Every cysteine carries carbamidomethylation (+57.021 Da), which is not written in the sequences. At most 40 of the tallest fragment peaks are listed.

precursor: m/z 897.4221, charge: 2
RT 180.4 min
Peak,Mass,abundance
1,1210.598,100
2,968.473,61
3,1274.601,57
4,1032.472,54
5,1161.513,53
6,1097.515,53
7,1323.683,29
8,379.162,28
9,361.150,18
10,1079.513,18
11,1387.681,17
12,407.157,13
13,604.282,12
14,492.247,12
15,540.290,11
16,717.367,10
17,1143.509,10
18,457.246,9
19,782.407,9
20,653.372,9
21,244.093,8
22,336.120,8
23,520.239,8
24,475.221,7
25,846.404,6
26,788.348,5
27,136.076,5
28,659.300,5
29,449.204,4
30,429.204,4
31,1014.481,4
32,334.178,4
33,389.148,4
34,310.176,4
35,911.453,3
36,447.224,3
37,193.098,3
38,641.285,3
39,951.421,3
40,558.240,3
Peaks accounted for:
| m/z | ion |
|---|---|
| 310.176 | y2 +YK |
| 457.246 | y3 +F |
| 604.282 | y4 +M(+15.99) |
| 717.367 | y5 +L |
| 846.404 | y6 +E |
| 1032.472 | y8 +GE |
| 1161.513 | y9 +E |
| 1274.601 | y10 +L |
| 1387.681 | y11 +I |
| 244.093 | b3 +ADG |
| 407.157 | b4 +Y |
| 520.239 | b5 +I |
| 782.407 | y6-CH4SO |
| 911.453 | y7-CH4SO |
| 968.473 | y8-CH4SO |
| 1097.515 | y9-CH4SO |
| 1143.509 | y9-H2O |
| 1210.598 | y10-CH4SO |
| 1323.683 | y11-CH4SO |
| 389.148 | b4-H2O |
| 379.162 | a4 |
| 492.247 | a5 |
| 334.178 | int GYI |
| 336.120 | int DGY |
| 449.204 | int DGYI |
| 136.076 | immonium Y |
Call: ADGYILEGEELM(+15.99)FYK
Confidence: 0.99
Runners-up: none
Formula: C82H120N16O27S
Calculated mass: 1792.8230 Da
Intensity explained: 86%
Bonds covered: 10 of 14
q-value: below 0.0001
Source protein: 40S ribosomal protein S8 (BN1205_006420, B6KGK3)
Species: Toxoplasma gondii
Residues the ladder does not order: A1-G3, G8-E9, Y14-K15

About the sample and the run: Organisms in this study: Homo sapiens and Toxoplasma gondii RH. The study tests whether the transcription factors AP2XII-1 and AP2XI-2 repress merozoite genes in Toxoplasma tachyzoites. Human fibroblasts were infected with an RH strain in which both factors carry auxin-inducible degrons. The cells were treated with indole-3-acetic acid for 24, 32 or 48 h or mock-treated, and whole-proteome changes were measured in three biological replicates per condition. Infected human fibroblasts were lysed in cell lysis buffer. Proteins were stacked on a NuPAGE gel and digested in-gel with trypsin. NanoLC-MS/MS used a 200 cm µPAC column, a 360-min gradient and a Q Exactive HF. Experimental condition: strain: RH AP2XII-1 mAID / AP2XI-2 mAID; material: infected human foreskin fibroblast cells; genotype: AP2XII-1 and AP2XI-2 conditional double knockdown (auxin-inducible degron); treatment: indole-3-acetic acid (AP2 depletion); time: 48 h; medium: DMEM with 10% fetal bovine serum. The peptides result from digestion with trypsin. Mass spectrometer: Q Exactive HF.